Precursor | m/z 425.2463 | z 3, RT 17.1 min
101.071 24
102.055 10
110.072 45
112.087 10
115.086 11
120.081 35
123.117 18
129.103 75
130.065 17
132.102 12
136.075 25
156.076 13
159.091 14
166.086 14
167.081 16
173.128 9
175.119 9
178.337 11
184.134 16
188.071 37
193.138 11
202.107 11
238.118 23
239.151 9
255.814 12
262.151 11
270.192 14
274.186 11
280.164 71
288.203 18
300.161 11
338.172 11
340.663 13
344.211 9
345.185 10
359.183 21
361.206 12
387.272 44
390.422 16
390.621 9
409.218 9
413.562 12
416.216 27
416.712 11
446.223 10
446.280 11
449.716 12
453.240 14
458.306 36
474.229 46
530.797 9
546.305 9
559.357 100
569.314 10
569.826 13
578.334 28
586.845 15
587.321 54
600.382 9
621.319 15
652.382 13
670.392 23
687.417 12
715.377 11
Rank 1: TSREIQTAVRL
How sure: confident, 99%
PTMs: none; Precursor error: +1.6 ppm; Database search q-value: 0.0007; Measured neutral mass: 1272.717 Da; Specificity: one end was not made by the enzyme; Residues the ladder does not order: S2-R3
Ion assignments:
101.071 24 Imm-Q
102.055 10 Imm-E
110.072 45 unassigned
112.087 10 Imm-R-NH3
115.086 11 unassigned
120.081 35 unassigned
123.117 18 unassigned
129.103 75 unassigned
130.065 17 unassigned
132.102 12 y1
136.075 25 unassigned
156.076 13 unassigned
159.091 14 unassigned
166.086 14 unassigned
167.081 16 unassigned
173.128 9 unassigned
175.119 9 unassigned
178.337 11 unassigned
184.134 16 unassigned
188.071 37 unassigned
193.138 11 unassigned
202.107 11 unassigned
238.118 23 unassigned
239.151 9 unassigned
255.814 12 unassigned
262.151 11 unassigned
270.192 14 y2-H2O
274.186 11 unassigned
280.164 71 unassigned
288.203 18 y2
300.161 11 unassigned
338.172 11 unassigned
340.663 13 unassigned
344.211 9 y6²⁺
345.185 10 b3
359.183 21 unassigned
361.206 12 unassigned
387.272 44 y3
390.422 16 unassigned
390.621 9 unassigned
409.218 9 unassigned
413.562 12 unassigned
416.216 27 unassigned
416.712 11 unassigned
446.223 10 unassigned
446.280 11 unassigned
449.716 12 unassigned
453.240 14 unassigned
458.306 36 y4
474.229 46 b4
530.797 9 unassigned
546.305 9 unassigned
559.357 100 y5
569.314 10 b5-H2O
569.826 13 unassigned
578.334 28 y10-NH3²⁺
586.845 15 y10²⁺
587.321 54 b5
600.382 9 unassigned
621.319 15 unassigned
652.382 13 unassigned
670.392 23 y6-NH3
687.417 12 y6
715.377 11 b6

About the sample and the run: The sample material stems from Homo sapiens. Sample conditions: material: sperm; extract: acid-extracted protamines, gel bands of protamine 1 and 2. Peptides were produced with chymotrypsin as the protease. The spectra were recorded on Orbitrap Fusion Lumos.